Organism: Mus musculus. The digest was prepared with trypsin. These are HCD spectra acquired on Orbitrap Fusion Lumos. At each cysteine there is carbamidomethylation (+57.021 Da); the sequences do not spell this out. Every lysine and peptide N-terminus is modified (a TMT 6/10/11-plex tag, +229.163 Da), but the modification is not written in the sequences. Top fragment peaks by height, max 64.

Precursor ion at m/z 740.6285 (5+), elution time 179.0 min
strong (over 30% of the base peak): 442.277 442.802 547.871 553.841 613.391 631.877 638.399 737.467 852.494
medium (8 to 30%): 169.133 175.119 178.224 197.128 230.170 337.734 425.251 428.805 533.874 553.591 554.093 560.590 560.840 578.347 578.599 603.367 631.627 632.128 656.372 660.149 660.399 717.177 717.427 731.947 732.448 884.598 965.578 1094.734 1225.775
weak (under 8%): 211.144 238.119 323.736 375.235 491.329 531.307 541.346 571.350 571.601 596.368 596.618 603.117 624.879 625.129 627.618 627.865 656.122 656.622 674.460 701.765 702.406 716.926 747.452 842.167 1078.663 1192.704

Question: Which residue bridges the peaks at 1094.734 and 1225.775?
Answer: A residue mass of 131.040, that of methionine (M), matches the observed gap of 131.041.

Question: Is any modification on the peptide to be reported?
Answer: Yes, report phosphorylation on S10.

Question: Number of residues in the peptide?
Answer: It has 28 residues.

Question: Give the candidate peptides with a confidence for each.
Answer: {"SKPIPIMPAS[+79.9663]PQKGHAVNLLDVPVPVAR": "99%"}

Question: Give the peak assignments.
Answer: 169.133 VP-CO internal | 175.119 y_1 | 197.128 VP internal | 211.144 PI internal | 230.170 whole tag | 337.734 b_2^2+ | 425.251 y_4-NH3 | 442.277 y_4 | 442.802 b_4^2+ | 491.329 b_5^2+ | 541.346 y_5 | 547.871 b_6^2+ | 613.391 b_7^2+ | 638.399 y_6 | 674.460 b_2 | 731.947 b_10-H3PO4^2+ | 732.448 b_10-H3PO4^2+ isotope | 737.467 y_7 | 852.494 y_8 | 884.598 b_4 | 965.578 y_9 | 1078.663 y_10 | 1094.734 b_6 | 1192.704 y_11 | 1225.775 b_7

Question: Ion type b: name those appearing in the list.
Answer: b2, b4, b5, b6 and b7.